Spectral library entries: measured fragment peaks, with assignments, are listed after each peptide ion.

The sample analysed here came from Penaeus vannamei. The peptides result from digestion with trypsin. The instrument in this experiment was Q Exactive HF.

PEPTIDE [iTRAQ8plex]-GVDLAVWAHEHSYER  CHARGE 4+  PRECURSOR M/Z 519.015
110.071 [16.8] [immonium H]
130.065 [7.4]
136.076 [12.2] [immonium Y]
139.086 [7.9]
141.093 [14.2]
143.101 [9.0]
145.099 [12.6]
147.110 [12.8]
149.045 [16.0]
149.116 [6.4]
153.107 [13.3]
157.097 [8.6]
158.080 [11.8]
159.091 [23.6] [immonium W]
159.104 [8.3]
160.087 [19.1]
160.115 [7.1]
163.097 [7.6]
163.111 [9.0]
167.055 [24.6]
170.117 [8.9]
175.087 [9.3]
175.119 [27.3] [y1]
201.182 [21.2]
203.183 [14.4]
215.166 [7.5]
219.192 [19.0]
221.194 [18.0]
223.200 [7.7]
229.118 [6.9]
239.092 [7.8]
253.078 [11.2]
281.051 [13.5]
299.061 [100.0]
305.207 [20.0]
311.134 [12.4]
344.976 [17.3]
345.213 [7.1]
359.028 [13.0]
361.197 [47.3]
362.231 [24.2] [b1]
415.036 [21.7]
418.293 [27.1]
451.313 [39.1]
461.297 [9.5] [b2]
479.210 [14.5] [y7^2]
491.286 [6.8]
514.731 [10.6] [y8^2]
533.318 [23.2]
547.260 [9.6]
562.348 [9.5]
576.323 [41.1] [b3]
579.372 [17.7]
602.341 [7.3]
607.770 [10.5] [y9^2]
677.352 [24.8]
689.409 [12.7] [b4]
691.304 [9.3] [y5]
733.339 [40.6]
735.392 [17.8]
819.354 [7.4]
820.355 [11.5] [y6]
895.445 [14.6]
957.417 [7.0] [y7]
Confidence in the match: very strong, 99%

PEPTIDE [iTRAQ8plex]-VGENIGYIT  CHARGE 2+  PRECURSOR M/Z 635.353
101.071 [6.0]
110.072 [13.3]
129.066 [6.5]
130.065 [7.6]
136.076 [100.0] [immonium Y]
139.086 [6.0]
141.093 [28.3]
143.099 [8.5]
145.099 [15.5]
147.109 [30.0]
149.116 [6.5]
159.091 [18.1]
159.104 [8.6]
163.110 [7.3]
169.133 [19.2]
175.120 [12.1]
193.096 [6.2]
199.107 [22.8]
201.114 [44.6]
201.182 [22.3]
202.081 [10.7]
203.183 [33.1]
205.190 [7.8]
212.102 [15.7]
215.139 [6.4] [y2-H2O]
219.192 [23.5]
221.194 [30.2]
223.201 [7.7]
233.150 [12.5] [y2]
242.146 [10.3]
253.078 [7.0]
258.135 [18.8]
266.150 [13.8]
284.161 [8.0]
301.112 [11.0] [GEN internal]
305.207 [28.4]
363.720 [7.2]
390.292 [6.1]
404.277 [26.3] [b1]
409.238 [6.6]
418.239 [9.1]
418.291 [87.4]
451.312 [90.3]
461.297 [6.8] [b2]
531.322 [6.1]
538.350 [10.3]
550.382 [17.9]
564.396 [11.0]
590.342 [10.7] [b3]
621.417 [9.1]
629.386 [82.0]
632.374 [7.7]
655.334 [6.1]
678.434 [6.1]
704.386 [35.6] [b4]
736.441 [6.1]
765.472 [8.3]
817.469 [11.4] [b5]
874.489 [56.3] [b6]
894.531 [7.8]
1009.557 [14.1] [a7]
1037.554 [21.3] [b7]
1069.610 [6.2]
1079.631 [6.5]
Confidence in the match: very strong, 99%

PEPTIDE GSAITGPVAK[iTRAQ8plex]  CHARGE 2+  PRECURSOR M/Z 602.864
110.072 [66.5]
136.076 [17.9]
139.087 [10.9]
141.093 [17.2]
143.099 [32.3]
145.099 [38.3]
145.110 [11.8]
147.110 [19.6]
156.077 [12.5]
157.097 [13.0]
157.134 [11.1]
158.081 [16.7]
159.104 [18.9]
160.088 [16.5]
161.111 [16.8]
163.111 [34.8]
169.098 [10.3]
169.134 [16.7]
175.119 [31.7]
197.128 [11.0]
198.088 [57.1] [b3-H2O]
201.182 [100.0]
203.184 [25.8]
205.191 [11.9]
207.125 [11.7]
215.142 [8.8]
216.098 [28.3] [b3]
219.193 [72.6]
221.195 [19.4]
223.202 [8.7]
253.079 [19.2]
299.135 [17.5]
301.188 [16.9]
305.209 [32.4]
317.146 [8.2]
323.218 [20.4]
356.155 [15.2]
359.741 [23.6]
373.220 [7.9]
376.244 [10.4]
404.278 [11.8]
418.291 [14.9]
442.271 [16.6]
451.317 [83.5] [y1]
463.298 [28.3]
479.263 [26.2]
500.787 [10.1]
522.355 [48.4] [y2]
528.277 [8.2]
536.777 [66.9]
557.313 [8.7]
564.405 [11.9]
620.824 [9.8]
621.423 [7.8] [y3]
653.316 [7.5]
718.476 [42.3] [y4]
732.492 [30.7]
750.433 [11.1]
750.927 [12.0]
768.341 [19.1]
775.500 [44.3] [y5]
876.548 [38.7] [y6]
930.446 [9.6]
1072.545 [15.3]
Confidence in the match: very strong, 99%

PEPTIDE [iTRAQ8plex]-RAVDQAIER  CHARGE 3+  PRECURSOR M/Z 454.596
110.071 [66.7]
112.087 [16.9] [immonium R-NH3]
133.043 [32.8]
136.076 [18.0]
139.086 [14.7]
141.093 [36.5]
143.099 [18.9]
145.099 [21.9]
147.110 [35.8]
153.107 [52.0]
157.097 [28.4]
158.080 [34.6]
158.093 [12.4] [y1-NH3]
158.108 [19.5]
159.103 [41.4]
160.088 [54.2]
160.115 [36.8]
161.110 [16.5]
163.097 [18.0]
163.111 [23.5]
171.103 [17.3]
174.628 [13.4]
175.119 [100.0] [y1]
181.636 [16.4]
185.081 [12.6]
196.149 [15.5]
201.123 [16.9]
201.182 [41.9]
203.183 [60.0]
205.190 [13.7]
219.193 [31.6]
221.194 [72.6]
231.157 [16.4] [b1^2]
253.079 [21.6]
305.207 [27.3] [tag ion]
317.175 [25.0]
323.217 [75.1]
337.730 [12.3]
360.200 [12.8]
361.198 [23.3]
373.723 [90.5] [b4^2]
391.291 [17.9]
404.742 [39.7]
405.274 [33.2]
420.235 [24.4]
437.750 [41.6] [b5^2]
444.279 [12.8]
451.316 [43.6]
459.274 [15.4]
473.270 [49.7] [b6^2]
477.255 [28.3]
488.279 [15.0] [y4]
491.270 [12.2]
515.318 [20.9] [b2-NH3]
520.299 [15.6]
548.293 [54.4]
599.318 [22.6] [y5-NH3]
600.333 [14.6]
602.365 [16.2]
608.337 [17.3]
616.340 [36.2] [y5]
617.323 [24.5]
708.323 [23.2]
731.364 [12.7] [y6]
Confidence in the match: very strong, 99%